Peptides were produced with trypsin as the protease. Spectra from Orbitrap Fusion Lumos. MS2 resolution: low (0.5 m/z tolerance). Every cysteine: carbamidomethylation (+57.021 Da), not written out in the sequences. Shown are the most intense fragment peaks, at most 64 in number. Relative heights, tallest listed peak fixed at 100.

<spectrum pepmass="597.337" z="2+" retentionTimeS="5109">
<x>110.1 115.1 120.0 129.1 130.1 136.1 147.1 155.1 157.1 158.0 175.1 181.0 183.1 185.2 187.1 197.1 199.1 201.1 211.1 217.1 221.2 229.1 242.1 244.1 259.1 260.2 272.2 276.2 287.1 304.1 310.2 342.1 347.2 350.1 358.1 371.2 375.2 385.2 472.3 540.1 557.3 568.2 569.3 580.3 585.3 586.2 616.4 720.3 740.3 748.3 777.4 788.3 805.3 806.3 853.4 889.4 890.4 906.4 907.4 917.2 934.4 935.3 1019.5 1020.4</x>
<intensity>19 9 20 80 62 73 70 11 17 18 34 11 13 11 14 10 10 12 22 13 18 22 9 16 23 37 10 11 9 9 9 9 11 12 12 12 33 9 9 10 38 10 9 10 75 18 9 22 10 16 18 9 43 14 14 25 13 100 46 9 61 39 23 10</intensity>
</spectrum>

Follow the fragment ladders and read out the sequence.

A neutral mass of 1192.659 Da follows from the precursor at m/z 597.337 with charge 2+.

b series (read from the N-terminus; start 1.007, a proton):
b2 304.1: +303.1 = maybe F + R, or M(+15.99) + R; order not shown
b3 375.2: +71.1 = A
b4 472.3: +97.1 = P
b5 585.3: +113.0 = L/I
b6 748.3: +163.0 = Y
b7 805.3: +57.0 = G
b8 934.4: +129.1 = E
Step from the final b ion to the whole peptide (MH+ - H2O): 241.3 = maybe K/Q + L/I; order not shown

So far the sequence reads <303.1>APLYGE<241.3>, with masses in place of the unread parts. I and L are not distinguished.

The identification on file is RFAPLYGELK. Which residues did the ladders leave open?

RF weighs 303.170, for the gap of 303.1.
LK weighs 241.179, for the gap of 241.3.
Calculated mass 1192.660 Da; observed 1192.659 Da.

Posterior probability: 99%
What each peak is: Imm-F (120.0) | a(1) (129.1) | Imm-Y (136.1) | y(1) (147.1) | y(2)-H2O (242.1) | y(2) (260.2) | a(2) (276.2) | b(2)-NH3 (287.1) | b(2) (304.1) | a(3) (347.2) | b(3)-NH3 (358.1) | y(3)-H2O (371.2) | b(3) (375.2) | b(4) (472.3) | b(5)-NH3 (568.2) | b(5) (585.3) | b(5) M+1 (586.2) | a(6) (720.3) | b(6) (748.3) | a(7) (777.4) | b(7)-NH3 (788.3) | b(7) (805.3) | b(7) M+1 (806.3) | b(8) (934.4) | b(8) M+1 (935.3) | y(9)-H2O or a(9) (1019.5)